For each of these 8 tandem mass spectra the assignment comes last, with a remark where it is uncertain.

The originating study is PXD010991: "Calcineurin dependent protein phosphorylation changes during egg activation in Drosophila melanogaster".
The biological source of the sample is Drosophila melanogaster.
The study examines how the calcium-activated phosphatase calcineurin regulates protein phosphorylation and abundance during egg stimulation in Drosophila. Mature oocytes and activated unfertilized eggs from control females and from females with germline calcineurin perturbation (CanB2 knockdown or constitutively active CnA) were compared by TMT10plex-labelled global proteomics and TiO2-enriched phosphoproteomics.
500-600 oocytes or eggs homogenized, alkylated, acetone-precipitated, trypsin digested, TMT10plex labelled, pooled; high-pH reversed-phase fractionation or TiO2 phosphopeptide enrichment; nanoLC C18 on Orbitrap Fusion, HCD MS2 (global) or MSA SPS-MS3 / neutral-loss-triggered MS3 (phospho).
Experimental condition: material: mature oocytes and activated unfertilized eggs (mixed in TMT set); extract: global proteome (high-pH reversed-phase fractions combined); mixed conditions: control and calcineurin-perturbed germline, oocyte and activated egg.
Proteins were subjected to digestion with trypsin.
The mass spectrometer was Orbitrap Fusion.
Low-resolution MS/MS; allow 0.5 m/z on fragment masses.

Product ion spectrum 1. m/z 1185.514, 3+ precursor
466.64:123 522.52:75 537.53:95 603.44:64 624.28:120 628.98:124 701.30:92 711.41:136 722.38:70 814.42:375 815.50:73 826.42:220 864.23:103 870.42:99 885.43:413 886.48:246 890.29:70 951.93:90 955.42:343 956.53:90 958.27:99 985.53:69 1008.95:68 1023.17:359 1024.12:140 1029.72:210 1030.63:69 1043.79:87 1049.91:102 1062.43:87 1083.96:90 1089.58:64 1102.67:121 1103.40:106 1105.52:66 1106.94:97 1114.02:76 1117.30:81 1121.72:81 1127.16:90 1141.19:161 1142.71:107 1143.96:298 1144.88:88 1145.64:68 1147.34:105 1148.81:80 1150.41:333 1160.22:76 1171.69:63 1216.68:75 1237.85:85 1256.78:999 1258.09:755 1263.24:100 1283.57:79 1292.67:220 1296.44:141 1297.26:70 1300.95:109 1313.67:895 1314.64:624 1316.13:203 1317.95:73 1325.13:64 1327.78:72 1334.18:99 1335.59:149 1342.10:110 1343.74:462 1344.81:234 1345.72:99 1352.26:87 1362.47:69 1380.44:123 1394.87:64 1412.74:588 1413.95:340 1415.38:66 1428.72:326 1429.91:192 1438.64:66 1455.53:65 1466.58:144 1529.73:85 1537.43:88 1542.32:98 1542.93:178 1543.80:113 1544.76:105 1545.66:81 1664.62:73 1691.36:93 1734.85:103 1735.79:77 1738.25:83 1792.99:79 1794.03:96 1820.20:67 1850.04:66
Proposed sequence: [+229.1629]-GWNNLAGSNISS[+79.9663]PQGGYNDPNFEDSSAYQR
Reliability: 85%
Lower-ranked matches: [+229.1629]-GWNNLAGSNIS[+79.9663]SPQGGYNDPNFEDSSAYQR (5%)
The peaks do not settle the modification site.
Elemental formula: C146[13C]4H218N42[15N]O56P; Theoretical neutral mass: 3553.5375 Da; Explained intensity: 62%; Protein: ADP-ribosylation factor GTPase-activating protein 1 (ArfGAP1, Q9VTX5); Residues whose order the peaks leave open: G1-N4, G7-S8, N9-I10, P13-G15, A27-R30
Peak labels (top candidate): 537.53: y4, 624.28: y5, 711.41: y6, 826.42: y7, 955.42: y8, 1102.67: y9, 1216.68: y10, 1313.67: y11, 1428.72: y12, 1542.93: y13, 1023.17: y18++, 1150.41: y20++, 1335.59: y24++, 701.30: b4, 814.42: b5, 885.43: b6, 1029.72: b8, 1256.78: b10, 1343.74: b11, 1792.99: b15, 1850.04: b16, 1121.72: b19++, 1300.95: b22++, 1466.58: b25++, 1141.19: y20-H2O++, 1258.09: y23-H3PO4++, 1412.74: b12-H3PO4, 958.27: b17-H3PO4++, 1316.13: b23-H3PO4++, 815.50: b5 13C, 886.48: b6 13C, 956.53: y8 13C, 1030.63: b8 13C, 1314.64: y11 13C, 1344.81: b11 13C, 1429.91: y12 13C, 1543.80: y13 13C, 1794.03: b15 13C

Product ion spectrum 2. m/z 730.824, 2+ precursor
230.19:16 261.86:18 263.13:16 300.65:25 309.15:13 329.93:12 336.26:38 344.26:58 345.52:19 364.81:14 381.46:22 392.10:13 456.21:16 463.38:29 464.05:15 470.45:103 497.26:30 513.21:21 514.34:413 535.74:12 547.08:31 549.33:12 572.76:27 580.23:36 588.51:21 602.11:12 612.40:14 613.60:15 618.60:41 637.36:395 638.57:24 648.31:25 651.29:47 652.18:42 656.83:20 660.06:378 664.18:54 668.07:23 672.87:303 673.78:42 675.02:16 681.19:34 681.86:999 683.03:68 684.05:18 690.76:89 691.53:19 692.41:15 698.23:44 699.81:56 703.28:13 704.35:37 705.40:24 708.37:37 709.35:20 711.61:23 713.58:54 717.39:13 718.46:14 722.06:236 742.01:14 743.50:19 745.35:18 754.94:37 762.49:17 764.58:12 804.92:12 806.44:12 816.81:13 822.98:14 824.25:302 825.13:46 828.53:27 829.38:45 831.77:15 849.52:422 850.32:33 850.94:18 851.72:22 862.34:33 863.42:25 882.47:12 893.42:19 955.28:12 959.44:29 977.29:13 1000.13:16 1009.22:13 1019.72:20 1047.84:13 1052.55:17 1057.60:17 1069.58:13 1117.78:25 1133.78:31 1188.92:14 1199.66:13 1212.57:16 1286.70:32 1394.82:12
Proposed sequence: [+229.1629]-NTS[+79.9663]PDGGNFSR
Reliability: 90%
Lower-ranked matches: [+229.1629]-NT[+79.9663]SPDGGNFSR (5%)
The peaks do not settle the modification site.
Elemental formula: C54[13C]4H91N17[15N]O24P; Theoretical neutral mass: 1459.6296 Da; Explained intensity: 51%; Protein: LD23647p (Dmel\CG5787, Q9VK59); Residues whose order the peaks leave open: T2-S3, P4-D5, G7-S10
Peak labels (top candidate): 580.23: y5, 637.36: y6, 849.52: y8, 344.26: b1, 824.25: b5, 1286.70: b10, 514.34: b3-H3PO4, 681.86: p-H3PO4++, 722.06: p-H2O++, 825.13: b5 13C, 850.32: y8 13C

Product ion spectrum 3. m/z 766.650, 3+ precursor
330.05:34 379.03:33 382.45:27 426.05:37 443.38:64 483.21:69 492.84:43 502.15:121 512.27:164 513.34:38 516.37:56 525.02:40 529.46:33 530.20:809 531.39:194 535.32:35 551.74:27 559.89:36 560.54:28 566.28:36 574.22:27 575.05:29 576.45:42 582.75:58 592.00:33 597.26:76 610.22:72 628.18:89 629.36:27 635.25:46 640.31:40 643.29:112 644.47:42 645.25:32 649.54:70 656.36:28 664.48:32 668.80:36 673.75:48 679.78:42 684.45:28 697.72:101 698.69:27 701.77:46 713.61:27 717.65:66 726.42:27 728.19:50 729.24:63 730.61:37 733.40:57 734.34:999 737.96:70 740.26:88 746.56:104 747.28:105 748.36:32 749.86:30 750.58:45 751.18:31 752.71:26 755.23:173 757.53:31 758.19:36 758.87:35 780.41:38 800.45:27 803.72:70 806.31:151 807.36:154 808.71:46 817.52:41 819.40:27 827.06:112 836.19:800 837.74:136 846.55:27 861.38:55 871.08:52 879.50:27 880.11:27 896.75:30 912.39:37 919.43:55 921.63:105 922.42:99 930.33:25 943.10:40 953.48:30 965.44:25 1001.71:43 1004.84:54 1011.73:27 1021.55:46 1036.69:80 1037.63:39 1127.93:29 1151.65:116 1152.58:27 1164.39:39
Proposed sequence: [+229.1629]-SGSS[+79.9663]PGGGGGHDDDYAENGPR
Reliability: 80%
Lower-ranked matches: [+229.1629]-S[+79.9663]GSSPGGGGGHDDDYAENGPR (10%); [+229.1629]-SGS[+79.9663]SPGGGGGHDDDYAENGPR (5%)
The peaks do not settle the modification site.
Protein: Caper, isoform A (Caper, Q9VM49)
Peak labels (top candidate): 643.29: y6, 806.31: y7, 921.63: y8, 1151.65: y10, 836.19: y17++, 628.18: b4, 953.48: b9, 747.28: b14++, 827.06: y17-H2O++, 530.20: b4-H3PO4, 684.45: b6-H3PO4, 640.31: b13-H3PO4++, 697.72: b14-H3PO4++, 734.34: p-H3PO4+++, 531.39: b4-H3PO4 13C, 629.36: b4 13C, 644.47: y6 13C, 1152.58: y10 13C

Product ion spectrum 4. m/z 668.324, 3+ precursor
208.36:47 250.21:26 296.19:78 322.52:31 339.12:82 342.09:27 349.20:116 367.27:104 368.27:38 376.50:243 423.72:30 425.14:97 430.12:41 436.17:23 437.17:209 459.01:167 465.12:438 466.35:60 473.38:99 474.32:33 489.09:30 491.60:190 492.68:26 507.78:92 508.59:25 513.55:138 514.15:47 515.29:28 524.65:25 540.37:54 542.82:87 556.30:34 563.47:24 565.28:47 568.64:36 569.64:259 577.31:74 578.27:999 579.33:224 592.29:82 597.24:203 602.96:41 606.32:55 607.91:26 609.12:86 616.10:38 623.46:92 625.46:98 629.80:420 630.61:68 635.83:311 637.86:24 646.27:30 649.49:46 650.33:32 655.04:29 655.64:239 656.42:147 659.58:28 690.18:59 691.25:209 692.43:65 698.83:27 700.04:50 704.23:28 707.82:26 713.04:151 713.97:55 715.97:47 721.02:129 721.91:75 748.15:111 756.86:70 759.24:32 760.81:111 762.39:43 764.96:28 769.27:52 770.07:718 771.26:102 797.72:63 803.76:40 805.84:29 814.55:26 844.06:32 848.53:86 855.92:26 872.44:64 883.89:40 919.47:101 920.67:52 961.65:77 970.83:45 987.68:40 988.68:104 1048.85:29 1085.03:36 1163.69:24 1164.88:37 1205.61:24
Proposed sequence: [+42.0106]-SS[+79.9663]PAPK[+229.1629]S[+79.9663]PELSDK[+229.1629]
Reliability: 50%
Lower-ranked matches: [+42.0106]-S[+79.9663]SPAPK[+229.1629]S[+79.9663]PELSDK[+229.1629] (50%)
The peaks do not settle the modification site.
Protein: Nedd8-activating enzyme E1 regulatory subunit (APP-BP1, Q9VTE9)
Peak labels (top candidate): 376.50: y1, 578.27: y3, 691.25: y4, 542.82: y7++, 770.07: y9++, 625.46: y12+++, 465.12: b4, 919.47: b6, 592.29: b8++, 473.38: y2-H2O, 721.02: y9-H3PO4++, 296.19: b3-H3PO4, 367.27: b4-H3PO4, 607.91: b9-H3PO4++, 707.82: b11-H3PO4++, 437.17: a4, 635.83: p-H3PO4+++, 579.33: y3 13C, 692.43: y4 13C

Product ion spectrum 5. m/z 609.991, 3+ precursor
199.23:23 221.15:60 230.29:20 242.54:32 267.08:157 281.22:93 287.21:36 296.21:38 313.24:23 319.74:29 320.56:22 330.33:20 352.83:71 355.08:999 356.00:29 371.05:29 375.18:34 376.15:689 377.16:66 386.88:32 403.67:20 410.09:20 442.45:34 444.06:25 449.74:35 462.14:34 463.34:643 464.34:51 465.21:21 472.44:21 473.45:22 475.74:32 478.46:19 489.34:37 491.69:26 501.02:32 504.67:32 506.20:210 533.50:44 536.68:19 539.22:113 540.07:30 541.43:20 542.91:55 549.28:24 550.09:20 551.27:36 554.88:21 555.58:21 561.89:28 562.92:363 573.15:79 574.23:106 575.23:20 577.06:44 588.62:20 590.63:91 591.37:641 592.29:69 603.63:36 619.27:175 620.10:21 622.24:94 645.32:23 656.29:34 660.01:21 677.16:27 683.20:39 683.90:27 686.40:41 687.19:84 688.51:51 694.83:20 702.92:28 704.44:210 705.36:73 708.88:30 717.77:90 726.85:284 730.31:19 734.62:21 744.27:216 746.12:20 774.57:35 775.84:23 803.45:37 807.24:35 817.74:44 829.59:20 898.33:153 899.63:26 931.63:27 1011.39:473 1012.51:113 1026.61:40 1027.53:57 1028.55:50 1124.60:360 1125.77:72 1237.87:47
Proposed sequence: [+42.0106]-SVHS[+79.9663]PNPGLILQSK[+229.1629]
Reliability: 85%
Lower-ranked matches: [+42.0106]-S[+79.9663]VHSPNPGLILQSK[+229.1629] (15%)
The peaks do not settle the modification site.
Elemental formula: C75[13C]4H132N20[15N]O26P; Theoretical neutral mass: 1826.9495 Da; Explained intensity: 60%; Protein: Nedd8-activating enzyme E1 catalytic subunit (Uba3, Q9V6U8); Residues whose order the peaks leave open: S1-N6, P7-G8
Peak labels (top candidate): 376.15: y1, 463.34: y2, 591.37: y3, 704.44: y4, 542.91: y8++, 744.27: b6, 898.33: b8, 449.74: b8++, 1011.39: b9, 506.20: b9++, 1124.60: b10, 562.92: b10++, 619.27: b11++, 726.85: b13++, 574.23: y3-NH3, 686.40: y4-H2O, 1026.61: b10-H3PO4, 717.77: b13-H2O++, 267.08: b4++ or b5-H3PO4++, 377.16: y1 13C, 464.34: y2 13C, 575.23: y3-NH3 13C, 592.29: y3 13C, 705.36: y4 13C, 1012.51: b9 13C, 1125.77: b10 13C

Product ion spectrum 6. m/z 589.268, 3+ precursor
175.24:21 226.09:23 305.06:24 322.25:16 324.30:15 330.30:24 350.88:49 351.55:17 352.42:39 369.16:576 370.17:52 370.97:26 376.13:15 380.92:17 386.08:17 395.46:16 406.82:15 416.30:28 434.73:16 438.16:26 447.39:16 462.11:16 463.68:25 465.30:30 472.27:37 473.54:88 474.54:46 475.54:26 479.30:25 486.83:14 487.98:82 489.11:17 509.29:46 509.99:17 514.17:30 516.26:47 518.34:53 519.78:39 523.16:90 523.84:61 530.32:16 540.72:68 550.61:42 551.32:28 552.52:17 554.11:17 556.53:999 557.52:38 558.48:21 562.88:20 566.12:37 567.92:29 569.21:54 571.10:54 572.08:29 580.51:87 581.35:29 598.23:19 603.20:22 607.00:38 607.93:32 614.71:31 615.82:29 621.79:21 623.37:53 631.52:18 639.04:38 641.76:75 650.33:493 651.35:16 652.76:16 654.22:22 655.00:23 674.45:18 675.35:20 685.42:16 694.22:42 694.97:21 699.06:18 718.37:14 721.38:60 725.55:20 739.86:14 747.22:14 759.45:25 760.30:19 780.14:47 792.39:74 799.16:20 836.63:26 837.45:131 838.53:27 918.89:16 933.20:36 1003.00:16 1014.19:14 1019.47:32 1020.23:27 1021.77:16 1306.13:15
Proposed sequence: [+229.1629]-SSNFGDHANAS[+79.9663]PPR
Reliability: 99%
Elemental formula: C68[13C]4H110N22[15N]O27P; Theoretical neutral mass: 1764.7784 Da; Explained intensity: 59%; Protein: Protein purity of essence (poe, Q9VLT5); Residues whose order the peaks leave open: S2-N3, G5-D6, A10-S11
Peak labels: 175.24: y1, 369.16: y3, 721.38: y6, 792.39: y7, 465.30: y8++, 551.32: y10++, 725.55: y13++, 518.34: b3, 837.45: b6, 487.98: b7++, 580.51: b9++, 509.29: y5-H3PO4, 623.37: y6-H3PO4, 416.30: y8-H3PO4++, 473.54: y9-H3PO4++, 650.33: b11-H3PO4++, 523.16: b8++ or y9++, 556.53: p-H3PO4+++, 370.17: y3 13C, 838.53: b6 13C

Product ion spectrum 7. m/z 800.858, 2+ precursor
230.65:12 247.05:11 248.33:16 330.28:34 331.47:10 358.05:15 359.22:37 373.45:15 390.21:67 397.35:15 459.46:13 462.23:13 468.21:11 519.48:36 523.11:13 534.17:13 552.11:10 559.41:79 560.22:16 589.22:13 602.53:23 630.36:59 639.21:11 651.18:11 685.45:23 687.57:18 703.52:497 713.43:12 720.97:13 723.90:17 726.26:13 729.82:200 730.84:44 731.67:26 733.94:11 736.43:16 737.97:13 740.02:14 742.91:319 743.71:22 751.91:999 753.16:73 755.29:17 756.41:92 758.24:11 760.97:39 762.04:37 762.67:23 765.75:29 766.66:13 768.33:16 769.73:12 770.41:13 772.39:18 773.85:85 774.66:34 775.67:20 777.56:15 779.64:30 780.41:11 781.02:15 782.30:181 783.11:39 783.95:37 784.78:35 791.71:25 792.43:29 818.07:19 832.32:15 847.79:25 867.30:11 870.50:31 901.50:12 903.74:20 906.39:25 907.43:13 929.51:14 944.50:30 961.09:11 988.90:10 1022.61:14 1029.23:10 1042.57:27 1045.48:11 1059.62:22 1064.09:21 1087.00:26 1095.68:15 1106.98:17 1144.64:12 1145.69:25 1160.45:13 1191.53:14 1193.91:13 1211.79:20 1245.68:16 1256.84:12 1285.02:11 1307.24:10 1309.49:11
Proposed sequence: [+229.1629]-EAEATS[+79.9663]PSENTR
Reliability: 95%
Elemental formula: C58[13C]4H103N17[15N]O29P; Theoretical neutral mass: 1599.6981 Da; Explained intensity: 44%; Protein: Nucleoprotein TPR (Mgtor, A1Z8P9); Residues whose order the peaks leave open: A2-E3, T5-S6, P7-S8, N10-R12
Peak labels: 390.21: y3, 519.48: y4, 703.52: y6, 1042.57: y9, 359.22: b1, 559.41: b3, 630.36: b4, 1211.79: b9, 685.45: y6-H2O, 944.50: y9-H3PO4, 602.53: a4, 751.91: p-H3PO4++, 560.22: b3 13C

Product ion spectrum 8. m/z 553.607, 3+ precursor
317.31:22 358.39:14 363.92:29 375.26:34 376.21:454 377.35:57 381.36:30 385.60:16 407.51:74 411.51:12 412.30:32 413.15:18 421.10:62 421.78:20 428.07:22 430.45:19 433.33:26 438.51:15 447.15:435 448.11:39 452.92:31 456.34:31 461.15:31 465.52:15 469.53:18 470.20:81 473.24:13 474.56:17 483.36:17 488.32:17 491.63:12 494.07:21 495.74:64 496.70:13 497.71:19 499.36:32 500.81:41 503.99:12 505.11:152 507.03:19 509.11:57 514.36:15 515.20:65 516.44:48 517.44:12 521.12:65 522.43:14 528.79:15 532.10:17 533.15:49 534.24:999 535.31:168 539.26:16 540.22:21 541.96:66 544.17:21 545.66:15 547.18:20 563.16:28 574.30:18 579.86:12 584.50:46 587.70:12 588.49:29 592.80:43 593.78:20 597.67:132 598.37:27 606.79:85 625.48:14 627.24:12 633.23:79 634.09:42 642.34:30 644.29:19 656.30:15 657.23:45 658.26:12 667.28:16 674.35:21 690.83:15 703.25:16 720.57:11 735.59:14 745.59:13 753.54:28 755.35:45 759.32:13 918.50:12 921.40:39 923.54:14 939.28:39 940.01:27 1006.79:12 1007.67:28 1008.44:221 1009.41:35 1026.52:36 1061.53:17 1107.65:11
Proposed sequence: [+229.1629]-GGEDS[+79.9663]PSSVSAK[+229.1629]
Reliability: 99%
Elemental formula: C60[13C]8H114N15[15N]2O28P; Theoretical neutral mass: 1657.7966 Da; Explained intensity: 59%; Protein: Ubiquitin carboxyl-terminal hydrolase MINDY-3 homolog (mindy3, Q9VWN5); Residues whose order the peaks leave open: G1-S5, P6-S7, S8-V9
Peak labels: 376.21: y1, 447.15: y2, 534.24: y3, 452.92: y7++, 939.28: b7, 470.20: b7++, 606.79: b10++, 657.23: b5-H3PO4, 421.10: b7-H3PO4++, 1008.44: b8-H2O, 597.67: b10-H2O++, 505.11: b8-H2O++ or b8-NH3++, 377.35: y1 13C, 448.11: y2 13C, 535.31: y3 13C, 658.26: b5-H3PO4 13C, 1009.41: b8-H2O 13C